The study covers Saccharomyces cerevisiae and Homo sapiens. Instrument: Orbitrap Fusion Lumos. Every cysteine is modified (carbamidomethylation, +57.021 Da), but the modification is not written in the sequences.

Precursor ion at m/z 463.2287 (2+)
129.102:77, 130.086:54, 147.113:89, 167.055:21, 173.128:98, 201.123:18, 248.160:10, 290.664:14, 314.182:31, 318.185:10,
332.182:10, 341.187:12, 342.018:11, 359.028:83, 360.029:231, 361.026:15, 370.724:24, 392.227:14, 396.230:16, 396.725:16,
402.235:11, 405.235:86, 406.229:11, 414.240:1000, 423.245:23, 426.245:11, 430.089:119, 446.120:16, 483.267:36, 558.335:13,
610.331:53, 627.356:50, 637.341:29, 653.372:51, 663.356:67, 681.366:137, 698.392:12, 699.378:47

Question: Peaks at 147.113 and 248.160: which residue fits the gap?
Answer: gap=101.047; residue=threonine (T); residue mass=101.048

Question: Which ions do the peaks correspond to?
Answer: 129.102 [y1-H2O], 130.086 [y1-NH3], 147.113 [y1], 173.128 [a2], 201.123 [b2], 248.160 [y2], 290.664 [b6-H3PO4++], 314.182 [y6-H3PO4++], 341.187 [b7-H3PO4++], 370.724 [y7-H3PO4++], 402.235 [y4], 414.240 [precursor-H3PO4++], 426.245 [b4-H3PO4], 483.267 [b5-H3PO4], 558.335 [y5], 627.356 [y6-H3PO4], 681.366 [b7-H3PO4]

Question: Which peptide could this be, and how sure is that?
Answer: {"SIS[Phospho]RGPTK": 0.99}

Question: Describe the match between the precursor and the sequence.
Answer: Referenced to the computed m/z of 463.2288, the error is -0.2 ppm.